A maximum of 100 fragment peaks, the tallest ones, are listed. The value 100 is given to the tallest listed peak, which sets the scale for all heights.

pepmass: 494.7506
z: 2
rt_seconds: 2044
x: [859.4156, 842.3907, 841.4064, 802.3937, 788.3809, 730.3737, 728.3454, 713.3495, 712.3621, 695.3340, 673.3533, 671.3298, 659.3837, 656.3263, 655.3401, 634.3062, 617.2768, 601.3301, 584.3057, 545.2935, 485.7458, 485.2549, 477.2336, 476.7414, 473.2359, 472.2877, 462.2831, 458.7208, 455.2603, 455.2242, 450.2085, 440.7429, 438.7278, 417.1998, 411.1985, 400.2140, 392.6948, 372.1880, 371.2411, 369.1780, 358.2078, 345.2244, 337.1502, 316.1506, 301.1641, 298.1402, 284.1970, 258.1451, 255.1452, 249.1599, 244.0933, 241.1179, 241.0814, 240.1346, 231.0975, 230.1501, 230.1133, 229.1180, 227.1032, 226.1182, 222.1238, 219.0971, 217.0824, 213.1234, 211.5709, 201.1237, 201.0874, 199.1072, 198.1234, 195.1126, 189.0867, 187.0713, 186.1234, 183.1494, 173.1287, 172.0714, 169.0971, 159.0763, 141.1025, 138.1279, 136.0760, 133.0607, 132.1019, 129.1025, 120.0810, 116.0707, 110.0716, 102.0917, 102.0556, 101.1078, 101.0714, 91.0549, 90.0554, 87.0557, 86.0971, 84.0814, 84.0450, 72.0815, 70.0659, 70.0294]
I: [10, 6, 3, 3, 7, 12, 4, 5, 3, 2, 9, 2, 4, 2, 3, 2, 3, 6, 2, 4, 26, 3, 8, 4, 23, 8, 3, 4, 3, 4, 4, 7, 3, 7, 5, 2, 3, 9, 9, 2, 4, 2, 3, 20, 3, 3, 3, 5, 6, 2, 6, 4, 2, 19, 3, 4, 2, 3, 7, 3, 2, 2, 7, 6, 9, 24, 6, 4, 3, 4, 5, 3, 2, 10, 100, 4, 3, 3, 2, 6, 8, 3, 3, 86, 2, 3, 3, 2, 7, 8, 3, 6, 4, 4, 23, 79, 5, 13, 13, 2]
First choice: SLDQKTPEA
Reliability: secure, 99%
Chemical formula: C41H69N11O17 | Calculated mass: 987.4873 Da | Matched intensity: 48%
Explained peaks:
a2 173.1287
imm(K-NH3) 84.0814
p-H2O 2+ 485.7458
b2 201.1237
imm(L/I) 86.0971
internal-DQKT 473.2359
b3 316.1506
imm(P) 70.0659
b6 673.3533
internal-DQK 372.1880
imm(K) 101.1078
y7 788.3809
y4 417.1998
imm(E) 102.0556
y2-H2O 201.0874
imm(E-H2O) 84.0450
y5 545.2935
y1 90.0554
internal-QKT 358.2078
imm(Q) 101.0714
internal-QKTP 455.2603
b3-H2O 298.1402
b6-H2O 655.3401
b6-NH3 656.3263
y2 219.0971

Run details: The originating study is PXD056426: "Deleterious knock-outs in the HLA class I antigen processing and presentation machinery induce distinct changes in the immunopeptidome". The sample material stems from Homo sapiens. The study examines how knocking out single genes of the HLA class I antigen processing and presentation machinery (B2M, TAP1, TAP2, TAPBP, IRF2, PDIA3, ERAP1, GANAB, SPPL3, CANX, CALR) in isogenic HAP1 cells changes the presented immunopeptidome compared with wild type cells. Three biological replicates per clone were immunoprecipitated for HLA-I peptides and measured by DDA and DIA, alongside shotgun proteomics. Sample conditions: strain: HAP1; material: cultured cells; extract: HLA class I immunopeptides (W6/32 immunoprecipitation). Digestion protocol: none (no protease). The spectra come from Q Exactive HF, and fragmentation was by HCD.